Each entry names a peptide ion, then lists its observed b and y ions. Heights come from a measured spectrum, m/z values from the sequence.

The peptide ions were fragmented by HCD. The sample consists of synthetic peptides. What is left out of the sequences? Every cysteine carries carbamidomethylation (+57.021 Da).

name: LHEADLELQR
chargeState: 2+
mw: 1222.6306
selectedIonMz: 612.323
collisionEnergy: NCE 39
msms:
  175.119: 32.0  # y1
  251.150: 100.0  # b2
  303.178: 6.0  # y2
  380.193: 23.0  # b3
  416.262: 23.0  # y3
  545.304: 10.0  # y4
  555.781: 16.0  # y9++
  566.257: 5.0  # b5
  658.388: 68.0  # y5
  773.415: 18.0  # y6
  808.384: 1.0  # b7
  844.452: 62.0  # y7
  973.495: 98.0  # y8
  1110.554: 3.0  # y9

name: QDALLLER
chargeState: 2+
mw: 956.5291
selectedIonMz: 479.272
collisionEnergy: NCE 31
msms:
  175.119: 23.3  # y1
  244.093: 9.6  # b2
  265.668: 2.7  # y4++
  304.162: 20.5  # y2
  315.130: 12.3  # b3
  322.211: 1.4  # y5++
  417.246: 68.5  # y3
  428.214: 1.4  # b4
  530.330: 100.0  # y4
  643.414: 30.1  # y5
  714.451: 52.1  # y6
  829.478: 21.9  # y7

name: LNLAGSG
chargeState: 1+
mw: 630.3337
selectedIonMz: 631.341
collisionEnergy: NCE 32
msms:
  163.071: 4.0  # y2
  220.093: 6.0  # y3
  228.134: 100.0  # b2
  291.130: 4.0  # y4
  341.218: 47.0  # b3
  404.214: 7.0  # y5
  412.255: 7.0  # b4
  469.277: 3.0  # b5
  556.309: 4.0  # b6

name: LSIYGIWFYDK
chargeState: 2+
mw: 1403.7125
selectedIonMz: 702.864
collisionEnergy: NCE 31
msms:
  147.113: 11.0  # y1
  201.123: 40.0  # b2
  262.140: 12.0  # y2
  314.207: 7.0  # b3
  425.203: 24.0  # y3
  534.292: 2.0  # b5
  546.263: 2.0  # y8++
  572.271: 32.0  # y4
  758.351: 45.0  # y5
  871.435: 13.0  # y6
  928.456: 95.0  # y7
  1091.520: 100.0  # y8
  1204.604: 23.0  # y9
  1291.636: 20.0  # y10

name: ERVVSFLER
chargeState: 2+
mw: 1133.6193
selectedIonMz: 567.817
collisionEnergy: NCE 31
msms:
  175.119: 53.0  # y1
  286.151: 14.0  # b2
  304.162: 4.0  # y2
  385.219: 3.0  # b3
  484.288: 5.0  # b4
  503.296: 100.0  # y8++
  564.314: 8.0  # y4
  571.320: 5.0  # b5
  651.346: 28.0  # y5
  718.388: 14.0  # b6
  750.414: 20.0  # y6
  831.472: 20.0  # b7
  849.483: 28.0  # y7
  960.515: 34.0  # b8

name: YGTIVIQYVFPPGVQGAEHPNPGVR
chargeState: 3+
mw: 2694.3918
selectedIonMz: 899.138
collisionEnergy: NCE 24
msms:
  175.119: 2.0  # y1
  322.140: 6.0  # b3
  428.262: 2.0  # y4
  435.224: 6.0  # b4
  534.292: 14.0  # b5
  581.292: 1.0  # y11++
  639.357: 7.0  # y6
  647.376: 7.0  # b6
  707.863: 5.0  # y14++
  756.389: 100.0  # y15++
  775.435: 6.0  # b7
  776.416: 4.0  # y7
  829.924: 49.0  # y16++
  879.458: 26.0  # y17++
  938.498: 5.0  # b8
  960.989: 31.0  # y18++
  1025.019: 25.0  # y19++
  1033.517: 2.0  # y10
  1037.567: 4.0  # b9
  1081.561: 29.0  # y20++
  1131.095: 10.0  # y21++
  1161.576: 2.0  # y11
  1184.635: 4.0  # b10
  1414.719: 3.0  # y14
  1511.771: 6.0  # y15

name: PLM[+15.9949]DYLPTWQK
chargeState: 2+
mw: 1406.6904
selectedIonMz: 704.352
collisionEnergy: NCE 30
msms:
  147.113: 11.0  # y1
  211.144: 37.0  # b2
  275.171: 13.0  # y2
  358.180: 22.0  # b3
  461.251: 15.0  # y3
  473.206: 20.0  # b4
  562.298: 6.0  # y4
  599.284: 5.0  # y9++
  636.270: 21.0  # b5
  655.826: 6.0  # y10++
  659.351: 100.0  # y5
  749.354: 23.0  # b6
  772.435: 25.0  # y6
  846.407: 2.0  # b7
  935.499: 19.0  # y7
  947.454: 7.0  # b8
  1050.526: 32.0  # y8
  1197.561: 34.0  # y9
  1310.645: 7.0  # y10

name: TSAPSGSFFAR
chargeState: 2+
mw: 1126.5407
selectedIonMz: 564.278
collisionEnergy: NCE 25
msms:
  189.087: 6.0  # b2
  260.124: 4.0  # b3
  393.224: 1.0  # y3
  434.719: 100.0  # y8++
  470.238: 36.0  # y9++
  540.293: 2.0  # y4
  627.325: 2.0  # y5
  684.346: 6.0  # y6
  771.378: 10.0  # y7
  868.431: 46.0  # y8
  939.468: 7.0  # y9

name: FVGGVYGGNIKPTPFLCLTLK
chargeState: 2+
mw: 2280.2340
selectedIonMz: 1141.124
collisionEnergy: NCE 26
msms:
  147.113: 9.0  # y1
  247.144: 6.0  # b2
  260.197: 13.0  # y2
  361.187: 20.0  # b4
  361.245: 25.0  # y3
  460.255: 21.0  # b5
  474.329: 9.0  # y4
  595.322: 11.0  # b12++
  623.319: 15.0  # b6
  634.359: 20.0  # y5
  680.340: 5.0  # b7
  737.362: 7.0  # b8
  747.443: 7.0  # y6
  801.458: 3.0  # y14++
  829.969: 16.0  # y15++
  851.405: 13.0  # b9
  904.464: 3.0  # b17++
  911.500: 43.0  # y16++
  961.034: 11.0  # y17++
  964.489: 39.0  # b10
  989.545: 13.0  # y18++
  991.565: 25.0  # y8
  1011.529: 9.0  # b19++
  1018.056: 54.0  # y19++
  1067.590: 4.0  # y20++
  1068.072: 13.0  # b20++
  1092.584: 28.0  # b11
  1189.665: 100.0  # y10
  1290.684: 12.0  # b13
  1317.760: 48.0  # y11
  1430.844: 11.0  # y12
  1534.805: 3.0  # b15
  1544.887: 7.0  # y13
  1601.908: 8.0  # y14
  1647.889: 10.0  # b16
  1658.930: 20.0  # y15
  1821.993: 14.0  # y16
  1921.062: 5.0  # y17

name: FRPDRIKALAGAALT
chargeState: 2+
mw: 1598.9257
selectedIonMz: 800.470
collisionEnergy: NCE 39
msms:
  120.066: 8.3  # y1
  233.150: 14.6  # y2
  304.177: 77.1  # b2
  457.272: 31.2  # b7++
  492.791: 14.6  # b8++
  503.282: 4.2  # y6
  516.257: 83.3  # b4
  549.333: 20.8  # b9++
  584.851: 16.7  # b10++
  613.362: 45.8  # b11++
  648.880: 100.0  # b12++
  672.358: 6.2  # b5
  684.399: 83.3  # b13++
  726.936: 47.9  # y14++
  740.941: 25.0  # b14++
  785.442: 25.0  # b6
  913.537: 4.2  # b7
  984.574: 4.2  # b8
  1084.684: 22.9  # y11
  1296.754: 39.6  # b12

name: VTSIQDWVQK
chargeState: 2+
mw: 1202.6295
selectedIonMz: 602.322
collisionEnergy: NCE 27
msms:
  147.113: 14.0  # y1
  201.123: 63.0  # b2
  275.171: 15.0  # y2
  288.155: 7.0  # b3
  374.240: 13.0  # y3
  401.239: 3.0  # b4
  402.206: 8.0  # y6++
  458.748: 8.0  # y7++
  502.264: 7.0  # y8++
  529.298: 1.0  # b5
  552.788: 14.0  # y9++
  560.319: 15.0  # y4
  644.325: 2.0  # b6
  675.346: 30.0  # y5
  803.405: 67.0  # y6
  830.404: 2.0  # b7
  916.489: 21.0  # y7
  929.473: 2.0  # b8
  1003.521: 100.0  # y8
  1057.531: 1.0  # b9
  1104.568: 20.0  # y9